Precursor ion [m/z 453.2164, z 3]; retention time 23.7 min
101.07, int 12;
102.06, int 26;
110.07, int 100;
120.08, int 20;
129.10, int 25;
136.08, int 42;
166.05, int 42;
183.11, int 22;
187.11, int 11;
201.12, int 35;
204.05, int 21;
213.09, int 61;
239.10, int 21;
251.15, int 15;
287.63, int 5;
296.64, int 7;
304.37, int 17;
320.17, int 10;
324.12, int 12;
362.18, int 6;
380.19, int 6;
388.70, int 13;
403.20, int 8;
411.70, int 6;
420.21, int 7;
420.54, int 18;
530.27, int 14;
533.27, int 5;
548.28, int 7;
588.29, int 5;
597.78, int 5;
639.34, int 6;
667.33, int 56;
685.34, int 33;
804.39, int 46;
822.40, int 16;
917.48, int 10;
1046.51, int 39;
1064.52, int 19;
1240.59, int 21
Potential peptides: {"EVYRHHLEQM(ox)": 0.99}
PTMs: oxidation on M10
Elemental formula: C58H88N18O18S
Precursor error: +2.1 ppm
Matched intensity: 63%
Bonds covered: 5 of 9
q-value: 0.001
From protein: Transmembrane protein 201 (TMEM201, Q5SNT2)
Neutral mass: 1356.627 Da
Stretches of unproven order: E1-R4, L7-E8
Assignments: Q immonium at 101.07 | a1 at 102.06 | H immonium at 110.07 | Y immonium at 136.08 | y1 at 166.05 | a2 at 201.12 | internal-HL at 251.15 | internal-YR at 320.17 | internal-HLE at 380.19 | b6^2+ at 411.70 | b4-H2O at 530.27 | b4 at 548.28 | b9-NH3^2+ at 588.29 | b5-H2O at 667.33 | b5 at 685.34 | b6-H2O at 804.39 | b6 at 822.40 | b7-H2O at 917.48 | b8-H2O at 1046.51 | b8 at 1064.52

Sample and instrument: Taxonomy: Homo sapiens. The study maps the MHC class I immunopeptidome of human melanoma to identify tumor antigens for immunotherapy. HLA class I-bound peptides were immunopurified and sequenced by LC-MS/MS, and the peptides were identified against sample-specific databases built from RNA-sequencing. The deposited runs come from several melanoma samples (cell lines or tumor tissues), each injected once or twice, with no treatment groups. Sample details: extract: MHC class I immunoprecipitated peptides. No digest: the peptides were measured without adding a protease. Instrument | orbitrap.